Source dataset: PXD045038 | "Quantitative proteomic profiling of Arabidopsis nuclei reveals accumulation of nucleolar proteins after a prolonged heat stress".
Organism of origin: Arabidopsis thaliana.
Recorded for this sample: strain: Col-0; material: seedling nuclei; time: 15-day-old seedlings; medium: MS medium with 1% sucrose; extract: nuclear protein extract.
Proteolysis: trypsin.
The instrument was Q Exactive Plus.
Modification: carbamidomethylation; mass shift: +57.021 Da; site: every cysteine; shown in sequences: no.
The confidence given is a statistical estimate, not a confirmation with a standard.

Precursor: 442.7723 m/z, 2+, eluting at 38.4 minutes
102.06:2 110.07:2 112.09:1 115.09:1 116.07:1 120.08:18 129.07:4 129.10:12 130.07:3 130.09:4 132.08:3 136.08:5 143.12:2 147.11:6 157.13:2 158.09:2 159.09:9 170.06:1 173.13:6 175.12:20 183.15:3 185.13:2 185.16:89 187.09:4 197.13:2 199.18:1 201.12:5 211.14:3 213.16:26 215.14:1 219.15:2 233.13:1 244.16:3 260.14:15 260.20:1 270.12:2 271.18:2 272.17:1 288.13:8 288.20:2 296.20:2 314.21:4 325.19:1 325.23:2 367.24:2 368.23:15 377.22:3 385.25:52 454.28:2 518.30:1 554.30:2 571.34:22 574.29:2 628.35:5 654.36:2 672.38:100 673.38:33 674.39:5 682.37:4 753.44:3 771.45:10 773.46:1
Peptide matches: {"LVTWPLR": 0.99}
Theoretical neutral mass: 883.5280 Da
Intensity explained: 69%
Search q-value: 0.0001
Neutral mass: 883.530 Da
Peak annotations:
102.06 2 ?
110.07 2 ?
112.09 1 Imm-R-17
115.09 1 ?
116.07 1 ?
120.08 18 ?
129.07 4 ?
129.10 12 ?
130.07 3 ?
130.09 4 ?
132.08 3 ?
136.08 5 ?
143.12 2 ?
147.11 6 ?
157.13 2 ?
158.09 2 y1-17
159.09 9 Imm-W
170.06 1 ?
173.13 6 int. VT-28
175.12 20 y1
183.15 3 int. PL-28
185.13 2 ?
185.16 89 a2
187.09 4 ?
197.13 2 ?
199.18 1 ?
201.12 5 int. VT
211.14 3 int. PL
213.16 26 b2
215.14 1 ?
219.15 2 ?
233.13 1 ?
244.16 3 ?
260.14 15 ?
260.20 1 ?
270.12 2 ?
271.18 2 y2-17
272.17 1 ?
288.13 8 ?
288.20 2 y2
296.20 2 b3-18
314.21 4 b3
325.19 1 ?
325.23 2 ?
367.24 2 ?
368.23 15 y3-17
377.22 3 y6-18^2+
385.25 52 y3
454.28 2 ?
518.30 1 ?
554.30 2 y4-17
571.34 22 y4
574.29 2 ?
628.35 5 ?
654.36 2 y5-18
672.38 100 y5
673.38 33 ?
674.39 5 ?
682.37 4 ?
753.44 3 y6-18
771.45 10 y6
773.46 1 ?